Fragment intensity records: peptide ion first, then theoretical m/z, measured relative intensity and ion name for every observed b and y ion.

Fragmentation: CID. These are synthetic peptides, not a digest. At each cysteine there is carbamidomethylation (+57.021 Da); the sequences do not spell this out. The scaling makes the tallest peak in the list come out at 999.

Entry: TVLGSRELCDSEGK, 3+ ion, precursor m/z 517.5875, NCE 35
147.113: 2 <y1>
167.092: 2 <y3++>
201.123: 780 <b2>
204.134: 28 <y2>
268.122: 4 <y5++>
314.207: 135 <b3>
333.177: 6 <y3>
348.137: 18 <y6++>
371.229: 21 <b4>
372.206: 13 <b7++>
404.679: 13 <y7++>
420.209: 47 <y4>
458.261: 8 <b5>
469.200: 10 <y8++>
508.763: 202 <b9++>
535.236: 28 <y5>
547.251: 36 <y9++>
566.277: 17 <b10++>
590.767: 200 <y10++>
614.362: 5 <b6>
619.278: 999 <y11++>
674.314: 23 <b12++>
695.266: 75 <y6>
725.354: 63 <y13++>
743.405: 16 <b7>
808.351: 12 <y7>
856.489: 12 <b8>
937.393: 10 <y8>
1016.519: 2 <b9>
1131.546: 1 <b10>
1180.526: 1 <y10>

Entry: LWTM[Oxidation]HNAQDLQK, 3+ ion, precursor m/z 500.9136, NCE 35
147.113: 4 <y1>
252.145: 2 <y4++>
275.171: 3 <y2>
300.171: 112 <b2>
316.174: 2 <y5++>
343.160: 6 <b5++>
351.693: 7 <y6++>
388.255: 43 <y3>
400.181: 14 <b6++>
401.218: 13 <b3>
408.714: 13 <y7++>
435.700: 20 <b7++>
477.244: 29 <y8++>
503.282: 3 <y4>
548.254: 33 <b4>
550.761: 44 <y9++>
557.243: 28 <b9++>
601.285: 999 <y10++>
613.785: 9 <b10++>
631.341: 38 <y5>
677.814: 95 <b11++>
685.313: 67 <b5>
694.325: 227 <y11++>
702.378: 18 <y6>
799.356: 3 <b6>
816.421: 10 <y7>
870.393: 2 <b7>
953.480: 9 <y8>
998.451: 1 <b8>
1100.515: 1 <y9>
1113.478: 1 <b9>
1226.562: 1 <b10>

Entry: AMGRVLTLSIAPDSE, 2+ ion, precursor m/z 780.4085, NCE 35
235.092: 8 <y2>
260.106: 1 <b3>
350.119: 8 <y3>
365.207: 2 <b7++>
416.207: 10 <b4>
447.172: 632 <y4>
465.265: 3 <b9++>
515.276: 16 <b5>
518.209: 494 <y5>
521.807: 7 <b10++>
557.326: 18 <b11++>
605.852: 16 <b12++>
628.360: 125 <b6>
631.293: 40 <y6>
650.859: 13 <y12++>
663.366: 14 <b13++>
679.370: 17 <y13++>
706.882: 77 <b14++>
718.325: 247 <y7>
729.408: 65 <b7>
744.890: 11 <y14++>
831.409: 51 <y8>
842.492: 378 <b8>
929.524: 81 <b9>
932.457: 99 <y9>
1042.608: 694 <b10>
1045.541: 18 <y10>
1113.645: 999 <b11>
1144.610: 7 <y11>
1210.698: 1 <b12>
1300.711: 4 <y12>
1325.725: 11 <b13>
1357.732: 4 <y13>
1412.757: 2 <b14>
1488.773: 1 <y14>

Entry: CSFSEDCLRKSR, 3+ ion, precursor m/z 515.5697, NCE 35
175.119: 12 <y1>
248.070: 61 <b2>
262.151: 5 <y2>
273.677: 4 <y4++>
330.219: 6 <y5++>
390.246: 6 <y3>
395.138: 50 <b3>
410.235: 110 <y6++>
467.748: 90 <y7++>
482.170: 13 <b4>
532.269: 83 <y8++>
546.347: 4 <y4>
575.785: 414 <y9++>
578.232: 7 <b9++>
611.213: 6 <b5>
642.279: 24 <b10++>
649.320: 999 <y10++>
659.431: 7 <y5>
692.836: 196 <y11++>
726.240: 12 <b6>
819.462: 1 <y6>
886.271: 1 <b7>
999.355: 1 <b8>
1063.531: 1 <y8>
1150.563: 1 <y9>
1155.456: 1 <b9>